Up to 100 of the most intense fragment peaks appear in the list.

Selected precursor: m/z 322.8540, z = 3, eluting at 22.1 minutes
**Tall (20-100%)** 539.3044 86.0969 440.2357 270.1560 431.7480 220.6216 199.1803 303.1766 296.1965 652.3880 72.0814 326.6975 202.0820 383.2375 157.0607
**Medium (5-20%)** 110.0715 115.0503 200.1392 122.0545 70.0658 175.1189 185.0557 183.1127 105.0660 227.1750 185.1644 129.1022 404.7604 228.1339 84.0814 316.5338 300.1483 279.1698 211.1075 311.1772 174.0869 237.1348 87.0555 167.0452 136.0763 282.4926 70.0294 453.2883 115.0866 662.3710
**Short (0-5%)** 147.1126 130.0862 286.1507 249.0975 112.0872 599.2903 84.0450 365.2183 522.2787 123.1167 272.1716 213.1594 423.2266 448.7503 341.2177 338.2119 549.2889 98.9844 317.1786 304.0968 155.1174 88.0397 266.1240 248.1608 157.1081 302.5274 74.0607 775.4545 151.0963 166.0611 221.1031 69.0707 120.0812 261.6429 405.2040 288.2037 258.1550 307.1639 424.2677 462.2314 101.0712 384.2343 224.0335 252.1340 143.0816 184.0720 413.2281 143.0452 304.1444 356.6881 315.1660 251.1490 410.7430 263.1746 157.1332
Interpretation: SNLIVHQR - 80% / SNLLVHQR - 20%
Leucine and isoleucine cannot be told apart here.
Fragment assignments (top candidate):
* 175.1189 = y1
* 303.1766 = y2
* 440.2357 = y3
* 220.6216 = y3++
* 539.3044 = y4
* 270.1560 = y4++
* 652.3880 = y5
* 326.6975 = y5++
* 383.2375 = y6++
* 202.0820 = b2
* 315.1660 = b3
* 157.1081 = y1-H2O
* 286.1507 = y2-NH3
* 522.2787 = y4-NH3
* 261.6429 = y4-NH3++
* 431.7480 = y7-NH3++
* 184.0720 = b2-H2O
* 185.0557 = b2-NH3
* 174.0869 = a2
* 317.1786 = prec-NH3+++
* 185.1644 = int(IV-CO)
* 199.1803 = int(LI-CO)
* 200.1392 = int(NL-CO)
* 213.1594 = int(IV)
* 227.1750 = int(LI)
* 228.1339 = int(NL)
* 237.1348 = int(VH)
* 266.1240 = int(HQ)
* 341.2177 = int(NLI)
* 72.0814 = immonium V
* 84.0450 = immonium Q-NH3
* 86.0969 = immonium L/I
* 87.0555 = immonium N
* 101.0712 = immonium Q
* 110.0715 = immonium H
* 112.0872 = immonium R-NH3

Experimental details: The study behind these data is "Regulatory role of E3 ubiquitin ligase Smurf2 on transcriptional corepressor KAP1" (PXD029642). Sample source (organism): Homo sapiens. Experimental condition: strain: HEK293T; material: cells; genotype: FLAG-KAP1 overexpression. The proteins underwent trypsin digestion. The spectra come from Q Exactive, and fragmentation was by HCD.